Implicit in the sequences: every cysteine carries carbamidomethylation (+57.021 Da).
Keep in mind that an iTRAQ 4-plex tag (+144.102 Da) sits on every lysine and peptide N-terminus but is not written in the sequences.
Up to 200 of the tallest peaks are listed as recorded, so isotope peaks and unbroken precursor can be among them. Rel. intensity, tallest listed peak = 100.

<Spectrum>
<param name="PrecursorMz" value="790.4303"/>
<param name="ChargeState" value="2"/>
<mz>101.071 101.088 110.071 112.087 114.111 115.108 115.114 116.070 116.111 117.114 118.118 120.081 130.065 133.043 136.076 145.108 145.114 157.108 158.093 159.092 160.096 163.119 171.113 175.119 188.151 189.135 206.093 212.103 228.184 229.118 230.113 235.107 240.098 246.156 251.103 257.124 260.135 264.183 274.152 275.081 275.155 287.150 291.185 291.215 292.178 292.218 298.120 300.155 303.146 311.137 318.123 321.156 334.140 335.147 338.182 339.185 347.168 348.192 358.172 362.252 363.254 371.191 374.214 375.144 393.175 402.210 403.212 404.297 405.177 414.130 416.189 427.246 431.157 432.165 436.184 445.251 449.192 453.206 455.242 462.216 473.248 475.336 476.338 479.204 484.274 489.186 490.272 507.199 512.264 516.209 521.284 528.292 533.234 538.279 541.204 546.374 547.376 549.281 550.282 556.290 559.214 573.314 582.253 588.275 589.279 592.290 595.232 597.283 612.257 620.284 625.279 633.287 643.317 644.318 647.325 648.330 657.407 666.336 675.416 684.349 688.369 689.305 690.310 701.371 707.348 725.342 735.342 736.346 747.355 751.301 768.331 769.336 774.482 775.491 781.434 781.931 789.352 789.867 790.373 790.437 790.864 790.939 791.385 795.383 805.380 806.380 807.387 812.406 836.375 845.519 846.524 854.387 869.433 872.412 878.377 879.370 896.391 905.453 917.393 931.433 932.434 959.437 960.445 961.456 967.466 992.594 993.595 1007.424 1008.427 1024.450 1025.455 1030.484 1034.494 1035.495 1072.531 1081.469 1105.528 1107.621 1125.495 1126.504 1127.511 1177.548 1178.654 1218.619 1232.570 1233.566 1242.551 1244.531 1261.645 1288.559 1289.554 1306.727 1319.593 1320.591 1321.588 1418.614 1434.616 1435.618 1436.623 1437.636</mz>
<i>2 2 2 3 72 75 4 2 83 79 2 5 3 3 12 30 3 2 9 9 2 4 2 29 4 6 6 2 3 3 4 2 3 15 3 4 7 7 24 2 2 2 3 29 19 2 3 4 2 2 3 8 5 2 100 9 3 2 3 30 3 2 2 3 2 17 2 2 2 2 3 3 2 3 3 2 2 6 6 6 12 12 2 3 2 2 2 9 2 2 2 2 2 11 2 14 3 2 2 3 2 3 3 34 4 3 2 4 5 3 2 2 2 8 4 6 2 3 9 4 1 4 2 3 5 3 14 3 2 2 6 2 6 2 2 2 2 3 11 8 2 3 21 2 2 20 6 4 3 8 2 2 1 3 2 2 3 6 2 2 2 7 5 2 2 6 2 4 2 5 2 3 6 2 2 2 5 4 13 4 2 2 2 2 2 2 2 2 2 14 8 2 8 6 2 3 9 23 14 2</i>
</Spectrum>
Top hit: EQADFAVEALAK - 99%
Molecular formula: C65[13C]6H114N16[15N]2O22 | Theoretical neutral mass: 1578.8497 Da | Cleavages seen: 11 of 11 | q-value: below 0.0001 | Source protein: Myosin-10 (Myh10, Q61879) | Location: 415-426 | Organism: Mus musculus | Precursor neutral mass: 1578.846 Da | Order taken from the database: none
Identified fragments: reporter ion at 116.111, reporter ion at 117.114, reporter ion at 115.108, reporter ion at 114.111, b4 at 588.275, y2 at 362.252, whole tag at 145.108, y1 at 291.215, b1 at 274.152, b6 at 806.380, b2 at 402.210, a1 at 246.156, b5 at 735.342, y4 at 546.374, b3 at 473.248, y3 at 475.336, y5 at 675.416, precursor^2 at 790.437, y7 at 845.519, y6 at 774.482, b8 at 1034.494, b7 at 905.453, b6 iso1 at 807.387, b3-H2O at 455.242, y8 at 992.594, imm(F) at 120.081, internal-ADF at 334.140, b9 at 1105.528, a5 at 707.348, y9 at 1107.621, b4 iso1 at 589.279, internal-AVE at 300.155, reporter ion at 115.114, y2 iso1 at 363.254, b5 iso1 at 736.346, precursor^2 iso1 at 790.939, y4 iso1 at 547.376, reporter ion iso1 at 118.118, imm(Q) at 101.071, y10 at 1178.654, y3 iso1 at 476.338, internal-AVEA at 371.191, a2 at 374.214, y1 iso1 at 292.218, y6 iso1 at 775.491, y5-H2O at 657.407, precursor-H2O^2 iso1 at 781.931, a3 at 445.251, b2 iso1 at 403.212, y8 iso1 at 993.595, precursor-H2O^2 at 781.434, b10 at 1218.619, y7 iso1 at 846.524, internal-ADF iso1 at 335.147, b8 iso1 at 1035.495, internal-ADFA at 405.177, b1 iso1 at 275.155

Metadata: Species: Mus musculus. Sample conditions: material: sperm; itraq mix: Cmtm4 knockout and wild type. Cleaved with trypsin. Data acquired on Q Exactive.